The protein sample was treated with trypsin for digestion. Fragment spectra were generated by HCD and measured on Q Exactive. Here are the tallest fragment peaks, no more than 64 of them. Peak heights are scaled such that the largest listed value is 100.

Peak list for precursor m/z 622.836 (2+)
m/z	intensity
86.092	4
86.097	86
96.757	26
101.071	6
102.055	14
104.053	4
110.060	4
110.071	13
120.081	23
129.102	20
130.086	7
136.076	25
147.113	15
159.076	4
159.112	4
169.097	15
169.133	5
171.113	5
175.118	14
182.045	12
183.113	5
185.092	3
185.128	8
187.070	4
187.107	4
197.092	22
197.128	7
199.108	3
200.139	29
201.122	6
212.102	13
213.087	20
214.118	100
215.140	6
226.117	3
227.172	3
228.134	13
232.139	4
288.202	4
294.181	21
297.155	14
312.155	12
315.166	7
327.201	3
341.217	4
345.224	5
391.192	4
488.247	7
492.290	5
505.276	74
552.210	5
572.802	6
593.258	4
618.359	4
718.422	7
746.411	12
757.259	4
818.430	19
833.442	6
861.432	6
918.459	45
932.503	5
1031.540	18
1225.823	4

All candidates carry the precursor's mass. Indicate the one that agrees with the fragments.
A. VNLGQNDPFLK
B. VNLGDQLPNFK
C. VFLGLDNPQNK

B: VNLGDQLPNFK. Totals of matched b and y ions: 6 for A, 10 for B and 1 for C.

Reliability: firm, 99%
Peak labels:
y1 147.113
y2 294.181
y4 505.276
y5 618.359
y6 746.411
y7 861.432
y8 918.459
y9 1031.540
b2 214.118
b3 327.201
y1-18 129.102
y1-17 130.086
y3-17 391.192
y4-17 488.247
b2-17 197.092
internal LG 171.113
internal NL-28 200.139
internal PN 212.102
internal NL 228.134
L/I immonium 86.097
Q immonium 101.071
F immonium 120.081